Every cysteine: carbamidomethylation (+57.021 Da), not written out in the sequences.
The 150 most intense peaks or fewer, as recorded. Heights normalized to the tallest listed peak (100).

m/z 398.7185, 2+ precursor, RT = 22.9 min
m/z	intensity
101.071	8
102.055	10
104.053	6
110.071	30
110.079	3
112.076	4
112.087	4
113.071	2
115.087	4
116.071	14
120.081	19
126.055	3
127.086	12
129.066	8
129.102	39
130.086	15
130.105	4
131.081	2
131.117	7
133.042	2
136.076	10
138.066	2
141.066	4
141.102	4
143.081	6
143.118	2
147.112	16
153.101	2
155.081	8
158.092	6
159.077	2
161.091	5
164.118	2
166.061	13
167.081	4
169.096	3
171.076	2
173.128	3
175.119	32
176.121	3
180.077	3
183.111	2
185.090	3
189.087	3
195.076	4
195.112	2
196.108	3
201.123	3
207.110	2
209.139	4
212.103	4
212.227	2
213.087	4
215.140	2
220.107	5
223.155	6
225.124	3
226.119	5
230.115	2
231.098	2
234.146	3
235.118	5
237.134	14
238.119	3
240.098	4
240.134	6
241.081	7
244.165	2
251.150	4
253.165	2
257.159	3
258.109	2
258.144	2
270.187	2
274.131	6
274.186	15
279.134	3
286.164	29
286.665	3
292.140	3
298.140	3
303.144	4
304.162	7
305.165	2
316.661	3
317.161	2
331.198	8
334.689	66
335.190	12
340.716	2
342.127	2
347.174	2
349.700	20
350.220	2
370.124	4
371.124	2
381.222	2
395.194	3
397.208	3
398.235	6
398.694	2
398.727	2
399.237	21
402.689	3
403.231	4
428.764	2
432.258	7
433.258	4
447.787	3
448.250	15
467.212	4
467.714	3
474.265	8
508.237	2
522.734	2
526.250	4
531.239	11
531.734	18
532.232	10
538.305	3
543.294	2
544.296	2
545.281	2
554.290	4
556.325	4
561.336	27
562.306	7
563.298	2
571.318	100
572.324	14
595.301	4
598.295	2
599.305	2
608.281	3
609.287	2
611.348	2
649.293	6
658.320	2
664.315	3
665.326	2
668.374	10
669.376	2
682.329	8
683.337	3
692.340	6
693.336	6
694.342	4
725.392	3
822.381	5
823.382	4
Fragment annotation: y1 +R 175.119, y2 +V 274.186, y3 +E 403.231, y4 +A 474.265, y5 +P 571.318, y5^2+ 286.164, y6 +P 668.374, y6^2+ 334.689, y7 +G 725.392, b2 +AG 129.066, b3 +P 226.119, y1-NH3 158.092, y2-NH3 257.159, y5-NH3 554.290, a2 101.071, int PAE 298.140, int PPAE 395.194, int PAEV 397.208, immonium E 102.055, immonium R-NH3 112.087, y1 iso1 176.121, y5^2+ iso1 286.665, y6^2+ iso1 335.190, y5 iso1 572.324, y6 iso1 669.376
Top hit: AGPPAEVR
Certainty: high
Modifications: none | Molecular formula: C34H57N11O11 | Calculated mass: 795.4239 Da | Error: -1.8 ppm | Matched intensity: 35% | Bonds covered: 7 of 7 | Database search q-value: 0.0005 | Observed mass: 795.422 Da | Order not fixed by the main ion series: none

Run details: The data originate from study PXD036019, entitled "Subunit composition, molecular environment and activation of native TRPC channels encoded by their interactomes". Species in the dataset: Mus musculus and Rattus norvegicus. Protein cleavage by trypsin.